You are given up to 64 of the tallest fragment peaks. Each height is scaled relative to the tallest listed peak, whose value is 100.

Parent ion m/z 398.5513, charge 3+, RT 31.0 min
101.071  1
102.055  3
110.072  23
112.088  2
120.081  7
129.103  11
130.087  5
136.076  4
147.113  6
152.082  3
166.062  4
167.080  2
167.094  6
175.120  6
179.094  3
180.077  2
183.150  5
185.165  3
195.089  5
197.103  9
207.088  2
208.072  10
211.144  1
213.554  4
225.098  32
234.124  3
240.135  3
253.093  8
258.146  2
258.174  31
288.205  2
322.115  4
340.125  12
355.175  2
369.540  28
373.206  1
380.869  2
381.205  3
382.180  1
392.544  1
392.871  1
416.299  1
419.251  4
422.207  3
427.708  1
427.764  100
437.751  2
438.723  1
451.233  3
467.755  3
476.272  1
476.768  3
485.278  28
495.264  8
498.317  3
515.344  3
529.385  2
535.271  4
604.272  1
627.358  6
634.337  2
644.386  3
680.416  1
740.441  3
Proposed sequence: SHDPIEARLR
Conf.: 99%
Mods: none
Chemical formula: C50H84N18O16
Mass error: +0.7 ppm
Intensity explained: 72%
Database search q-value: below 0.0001
Residues the ladder does not order: P4-I5, A7-R8
Peaks accounted for:
  102.055 Imm-E
  110.072 Imm-H
  112.088 Imm-R-NH3
  175.120 y1
  183.150 internal-PI-CO
  197.103 a2
  207.088 b2-H2O
  211.144 internal-PI
  225.098 b2
  253.093 internal-HD
  258.174 y4^2
  288.205 y2
  322.115 b3-H2O
  340.125 b3
  369.540 y9^3
  392.544 precursor-H2O^3
  392.871 precursor-NH3^3
  419.251 y7-NH3^2
  427.764 y7^2
  476.272 y8-H2O^2
  476.768 y8-NH3^2
  485.278 y8^2
  498.317 y4-NH3
  515.344 y4
  627.358 y5-NH3
  644.386 y5
  740.441 y6-NH3

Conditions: Taxon: Mus musculus. Digestion: trypsin. Spectra were recorded on Q Exactive HF using HCD fragmentation.